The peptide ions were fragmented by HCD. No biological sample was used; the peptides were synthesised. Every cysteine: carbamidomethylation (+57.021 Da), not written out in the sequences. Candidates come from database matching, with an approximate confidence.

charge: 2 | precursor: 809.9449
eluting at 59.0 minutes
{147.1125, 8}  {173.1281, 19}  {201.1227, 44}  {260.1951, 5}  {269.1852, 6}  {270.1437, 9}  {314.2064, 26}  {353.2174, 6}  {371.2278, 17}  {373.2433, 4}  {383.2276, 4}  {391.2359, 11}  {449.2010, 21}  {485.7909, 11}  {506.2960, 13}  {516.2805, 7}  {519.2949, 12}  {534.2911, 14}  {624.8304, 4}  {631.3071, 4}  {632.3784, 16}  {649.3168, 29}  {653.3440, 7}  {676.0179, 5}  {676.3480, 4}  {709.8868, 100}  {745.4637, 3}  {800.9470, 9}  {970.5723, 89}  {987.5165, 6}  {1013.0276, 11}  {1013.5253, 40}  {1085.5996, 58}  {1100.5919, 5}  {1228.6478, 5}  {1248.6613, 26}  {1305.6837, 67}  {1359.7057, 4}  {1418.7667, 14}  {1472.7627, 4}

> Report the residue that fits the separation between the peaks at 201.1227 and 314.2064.
The match is leucine or isoleucine (L/I): gap 113.0837, residue mass 113.0841.

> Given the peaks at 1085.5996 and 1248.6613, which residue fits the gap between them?
Difference 163.0617, in line with tyrosine (Y) (residue mass 163.0633).

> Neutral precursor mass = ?
1617.875 Da, i.e. (m/z − 1.00728) × 2.

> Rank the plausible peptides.
1. SLLGYDPQILQMLK - near certain

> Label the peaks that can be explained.
  147.11 y_1
  173.13 a_2
  201.12 b_2
  260.20 y_2
  314.21 b_3
  353.22 b_4-H2O
  371.23 b_4
  391.24 y_3
  449.20 int LGYD
  485.79 y_8^2
  506.30 a_5
  516.28 b_5-H2O
  519.29 y_4
  534.29 b_5
  624.83 y_10^2
  631.31 b_6-H2O
  632.38 y_5
  649.32 b_6
  653.34 y_11^2
  709.89 y_12^2
  745.46 y_6
  800.95 p-H2O^2
  970.57 y_8
  987.52 b_9
  1085.60 y_9
  1100.59 b_10
  1228.65 b_11
  1248.66 y_10
  1305.68 y_11
  1418.77 y_12

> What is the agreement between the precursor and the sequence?
The m/z calculates to 809.9473, so the error is -2.9 ppm.

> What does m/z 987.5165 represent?
Peak m/z 987.5165 -> b_9: the first 9 residues (SLLGYDPQI), charge 1+.

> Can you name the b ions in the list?
b2, b3, b4, b5, b6, b9, b10 and b11.

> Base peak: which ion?
The peak at m/z 709.8868 belongs to y_12^2, i.e. the last 12 residues (LGYDPQILQMLK), charge 2+.